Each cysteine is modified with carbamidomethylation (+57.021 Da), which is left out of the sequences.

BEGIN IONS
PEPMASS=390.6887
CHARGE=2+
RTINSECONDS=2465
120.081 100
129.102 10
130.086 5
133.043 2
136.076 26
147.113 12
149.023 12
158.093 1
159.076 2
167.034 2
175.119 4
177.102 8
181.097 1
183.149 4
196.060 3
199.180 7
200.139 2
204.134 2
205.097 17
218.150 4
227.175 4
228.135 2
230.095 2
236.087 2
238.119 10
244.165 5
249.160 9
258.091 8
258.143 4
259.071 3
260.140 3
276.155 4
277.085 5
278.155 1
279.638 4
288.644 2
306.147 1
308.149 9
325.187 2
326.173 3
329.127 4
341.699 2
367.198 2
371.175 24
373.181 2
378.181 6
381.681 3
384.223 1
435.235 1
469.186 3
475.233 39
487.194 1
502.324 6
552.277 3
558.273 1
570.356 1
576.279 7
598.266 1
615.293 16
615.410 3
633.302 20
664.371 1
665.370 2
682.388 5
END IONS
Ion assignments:
mz,ion
120.08,F immonium
129.10,y1-H2O
130.09,y1-NH3
133.04,C(cam) immonium
147.11,y1
159.08,internal GT
177.10,a2
200.14,y2-H2O
205.10,b2
218.15,y2
230.10,internal PC-CO
238.12,y4^2
258.09,internal PC
279.64,y5-H2O^2
288.64,y5^2
306.15,b3
308.15,y6-H2O^2
329.13,internal PCA
378.18,y3
381.68,prec-H2O^2
475.23,y4
558.27,y5-H2O
576.28,y5
615.29,y6-H2O
633.30,y6
Hits:
  FGTPCAK | firm, 99%
Modified residues: only the fixed ones
Chemical formula: C34H53N9O10S
Calculated monoisotopic mass: 779.3636 Da
Error: -1.0 ppm
Intensity explained: 63%
Source protein: Properdin (A0A8P4KNM1)
Location: 657-663
Precursor neutral mass: 779.363 Da

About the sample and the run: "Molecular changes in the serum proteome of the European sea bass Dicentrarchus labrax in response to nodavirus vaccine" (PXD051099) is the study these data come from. Taxonomy: Dicentrarchus labrax. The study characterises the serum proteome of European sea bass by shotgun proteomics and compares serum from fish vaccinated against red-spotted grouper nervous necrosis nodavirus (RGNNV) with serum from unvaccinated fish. The sample: material: blood serum. Protein cleavage by trypsin. What were the spectra measured on? Orbitrap Exploris 480.